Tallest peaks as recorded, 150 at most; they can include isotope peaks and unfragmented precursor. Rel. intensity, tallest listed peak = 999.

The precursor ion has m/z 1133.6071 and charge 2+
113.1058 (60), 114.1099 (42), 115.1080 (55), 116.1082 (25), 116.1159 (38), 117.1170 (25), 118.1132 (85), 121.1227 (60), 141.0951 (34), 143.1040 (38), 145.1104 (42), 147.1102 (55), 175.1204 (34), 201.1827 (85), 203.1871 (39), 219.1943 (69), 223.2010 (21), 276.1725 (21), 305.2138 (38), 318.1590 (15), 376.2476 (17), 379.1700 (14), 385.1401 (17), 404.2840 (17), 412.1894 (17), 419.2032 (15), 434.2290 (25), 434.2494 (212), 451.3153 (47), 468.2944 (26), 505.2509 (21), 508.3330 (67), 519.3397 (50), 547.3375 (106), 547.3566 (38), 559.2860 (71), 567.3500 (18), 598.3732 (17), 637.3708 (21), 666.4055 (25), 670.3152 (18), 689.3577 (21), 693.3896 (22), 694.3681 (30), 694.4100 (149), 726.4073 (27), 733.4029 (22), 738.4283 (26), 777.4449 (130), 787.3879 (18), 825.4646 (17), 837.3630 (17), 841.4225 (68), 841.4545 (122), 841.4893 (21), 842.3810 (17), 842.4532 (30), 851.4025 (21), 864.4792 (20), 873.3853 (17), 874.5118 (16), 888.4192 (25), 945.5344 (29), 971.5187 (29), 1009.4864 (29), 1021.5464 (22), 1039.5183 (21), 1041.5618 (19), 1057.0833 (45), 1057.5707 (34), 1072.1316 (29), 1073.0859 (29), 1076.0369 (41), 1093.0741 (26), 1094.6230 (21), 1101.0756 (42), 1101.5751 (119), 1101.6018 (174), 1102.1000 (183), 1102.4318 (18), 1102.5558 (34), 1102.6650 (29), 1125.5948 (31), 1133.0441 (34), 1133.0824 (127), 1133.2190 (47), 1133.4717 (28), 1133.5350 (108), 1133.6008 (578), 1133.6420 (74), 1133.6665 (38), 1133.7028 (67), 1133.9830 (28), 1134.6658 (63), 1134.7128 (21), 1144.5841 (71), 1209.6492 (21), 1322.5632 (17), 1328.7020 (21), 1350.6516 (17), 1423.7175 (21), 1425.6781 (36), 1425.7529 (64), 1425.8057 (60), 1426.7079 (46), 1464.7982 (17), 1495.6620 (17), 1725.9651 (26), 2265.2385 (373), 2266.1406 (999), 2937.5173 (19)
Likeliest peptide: [iTRAQ8plex]-EIFM[Oxidation]PALSSTMTEGK[iTRAQ8plex] (0.99)
Modified residues: an iTRAQ 8-plex tag on the N-terminus, oxidation on M4 and an iTRAQ 8-plex tag on K15
Elemental formula: C85[13C]14H164N22[15N]2O31S2
Theoretical neutral mass: 2265.1846 Da
Precursor mass error: +6.6 ppm
Share of listed intensity explained: 39%
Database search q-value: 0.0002
Measured neutral mass: 2265.200 Da
Order taken from the database: A6-L7, S9-M11
Annotated peaks: {"113.1058": "reporter ion", "114.1099": "reporter ion", "115.1080": "reporter ion", "116.1082": "reporter ion", "116.1159": "reporter ion", "117.1170": "reporter ion", "118.1132": "reporter ion", "121.1227": "reporter ion", "305.2138": "cleaved tag", "434.2494": "b1", "451.3153": "y1", "508.3330": "y2", "519.3397": "a2", "547.3375": "b2", "637.3708": "y3", "666.4055": "a3", "694.4100": "b3", "738.4283": "y4", "777.4449": "b4-CH4SO", "841.4545": "b4", "842.4532": "b4 M+1", "945.5344": "b6-CH4SO", "1039.5183": "y7-H2O", "1057.5707": "y7", "1101.6018": "precursor-CH4SO++", "1102.1000": "precursor-CH4SO++ M+1", "1133.6008": "precursor++", "1144.5841": "y8", "1209.6492": "b8", "1328.7020": "y10", "1425.7529": "y11"}

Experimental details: In terms of species, the sample is from Arachis hypogaea. Experimental condition: run type: fraction series; material: shell; extract: high-pH reversed-phase peptide fraction; itraq channels: mixed treatment conditions. The sample was digested using trypsin. Note that the instrument was TripleTOF 5600.